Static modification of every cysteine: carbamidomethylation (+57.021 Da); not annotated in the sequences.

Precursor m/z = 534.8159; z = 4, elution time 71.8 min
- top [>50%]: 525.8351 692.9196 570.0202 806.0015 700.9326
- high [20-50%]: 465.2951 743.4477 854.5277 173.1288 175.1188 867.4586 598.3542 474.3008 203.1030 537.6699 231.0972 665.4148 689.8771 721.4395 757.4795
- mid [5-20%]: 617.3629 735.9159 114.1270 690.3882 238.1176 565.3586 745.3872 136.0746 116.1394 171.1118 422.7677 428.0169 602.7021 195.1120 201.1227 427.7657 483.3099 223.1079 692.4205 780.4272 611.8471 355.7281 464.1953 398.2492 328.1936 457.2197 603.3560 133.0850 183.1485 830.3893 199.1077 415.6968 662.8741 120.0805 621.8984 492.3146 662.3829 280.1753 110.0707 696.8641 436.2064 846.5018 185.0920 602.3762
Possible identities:
1. TETPPPLASLNVSK(me2)LASK(me2)AR (0.80)
Precursor neutral mass: 2135.234 Da
Assigned peaks:
ion	m/z
y1	175.1188
a2	203.1030
b2	231.0972
y15(3+)	537.6699
y10(2+)	565.3586
y16(3+)	570.0202
y17(3+)	602.3762
y11(2+)	621.8984
y12(2+)	665.4148
y13-NH3(2+)	692.4205
y13(2+)	700.9326
y14(2+)	757.4795
y15(2+)	806.0015
y16(2+)	854.5277

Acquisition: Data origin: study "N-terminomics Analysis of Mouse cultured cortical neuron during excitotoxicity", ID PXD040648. Biological source: Mus musculus. The study asks which neuronal proteins are proteolytically processed during glutamate-induced excitotoxicity, using N-terminomics (TAILS) on cultured mouse cortical neurons. Untreated neurons and neurons treated with 100 µM glutamate, with or without 20 µM calpeptin, for 30 or 240 min were differentially dimethyl-labelled and combined 1:1, in three biological replicates. These runs appear to be fractions of a calpeptin plus glutamate, 240 min, replicate 3 mix. RIPA lysates, acetone precipitation, reduction/alkylation, light/heavy formaldehyde dimethylation, 1:1 mixing, trypsin digestion, polyglycerol-aldehyde negative selection of N-terminal peptides (TAILS), SDB-RPS desalting, fractionation, LC-MS/MS on LTQ-Orbitrap. Experimental condition: strain: C57BL/6; material: primary cortical neurons (embryonic, 7 days in vitro); medium: neurobasal medium with B27; extract: N-terminal peptide enrichment (TAILS); fraction: fraction 1. Digest: trypsin. Mass spectrometer LTQ Orbitrap, fragmentation HCD.